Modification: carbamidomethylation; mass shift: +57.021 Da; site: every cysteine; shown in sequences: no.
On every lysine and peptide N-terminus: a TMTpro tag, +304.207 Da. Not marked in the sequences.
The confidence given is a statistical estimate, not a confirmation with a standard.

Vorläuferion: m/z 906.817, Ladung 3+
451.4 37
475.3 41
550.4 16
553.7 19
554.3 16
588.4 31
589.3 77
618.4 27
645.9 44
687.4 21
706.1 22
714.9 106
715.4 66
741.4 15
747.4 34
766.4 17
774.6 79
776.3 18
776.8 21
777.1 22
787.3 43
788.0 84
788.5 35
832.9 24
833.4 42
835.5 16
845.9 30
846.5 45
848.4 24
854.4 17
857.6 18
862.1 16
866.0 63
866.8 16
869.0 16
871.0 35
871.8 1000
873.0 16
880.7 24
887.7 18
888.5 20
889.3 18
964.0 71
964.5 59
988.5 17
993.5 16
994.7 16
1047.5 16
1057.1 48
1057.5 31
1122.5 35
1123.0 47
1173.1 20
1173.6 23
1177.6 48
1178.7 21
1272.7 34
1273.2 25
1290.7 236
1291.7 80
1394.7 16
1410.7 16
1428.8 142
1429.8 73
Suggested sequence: SIIEDEDAIPEDVTISVLTQAR
Assignment confidence: 99%
Elemental formula: C111[13C]7H197N27[15N]2O43
Monoisotopic mass: 2717.4296 Da
Backbone bonds with an ion: 10 of 21
Order not fixed by the main ion series: S1-I3, D5-A8, P10-V13, T14-I15, Q20-R22
Peak identities: y4 at 475.3, y5 at 588.4, b3 at 618.4, y6 at 687.4, y13^2 at 714.9, b4 at 747.4, y7 at 774.6, b13^2 at 866.0, b15-H2O^2 at 964.0, b17-H2O^2 at 1057.1, b18^2 at 1122.5, b19^2 at 1173.1, b8 at 1177.6, b8 isotope at 1178.7, b9 at 1290.7, b9 isotope at 1291.7, y13 at 1428.8, y13 isotope at 1429.8

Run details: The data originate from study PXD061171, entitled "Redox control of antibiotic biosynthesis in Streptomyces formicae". The sample originates from Streptomyces formicae. Proteolysis: trypsin. MS2 spectra: CID, acquired on Orbitrap Eclipse. Fragment masses are of low resolution, good to about 0.5 m/z.